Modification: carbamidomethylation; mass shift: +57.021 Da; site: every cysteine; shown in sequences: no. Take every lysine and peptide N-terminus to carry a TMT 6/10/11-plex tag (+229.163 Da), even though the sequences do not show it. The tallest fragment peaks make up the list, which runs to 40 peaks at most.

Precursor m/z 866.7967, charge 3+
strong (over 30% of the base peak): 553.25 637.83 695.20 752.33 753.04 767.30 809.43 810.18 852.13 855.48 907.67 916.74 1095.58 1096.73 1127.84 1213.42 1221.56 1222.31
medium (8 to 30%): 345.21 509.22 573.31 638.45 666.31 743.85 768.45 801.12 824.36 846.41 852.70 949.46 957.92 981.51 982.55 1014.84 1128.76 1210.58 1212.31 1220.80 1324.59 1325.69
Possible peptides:
1. DKLTTQENDNLTTLTNYR | 0.99
Mods: only the fixed ones; Molecular formula: C105[13C]8H186N28[15N]2O39; Calculated monoisotopic mass: 2597.3703 Da; Explained intensity: 52%; Cleavages seen: 11 of 17; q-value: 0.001; Precursor neutral mass: 2597.368 Da; Residues whose order the peaks leave open: L3-T5, L11-T12, T15-R18
Matched peaks: b1 (345.21); b5++ (509.22); y4 (553.25); b6++ (573.31); b7++ (637.83); y5 (666.31); b8++ (695.20); b9-NH3++ or b9-H2O++ (743.85); b9++ or y17+++ (752.33); y6 (767.30); y6 M+1 (768.45); b10++ (809.43); b12-H2O++ (907.67); b12++ (916.74); y16++ (949.46); b13-H2O++ (957.92); y8 (981.51); y9 (1095.58); y17++ (1127.84); y10 (1210.58); y11 (1324.59); y11 M+1 (1325.69)

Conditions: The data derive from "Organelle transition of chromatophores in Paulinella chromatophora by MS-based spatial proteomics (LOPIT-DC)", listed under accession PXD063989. Source organism: Paulinella chromatophora. Sample details: material: cells; channels: 10 differential centrifugation fractions plus whole cell lysate. Protease: trypsin. Precursors were fragmented using CID; instrument: Orbitrap Fusion Lumos. Fragment m/z values are accurate only to about 0.5.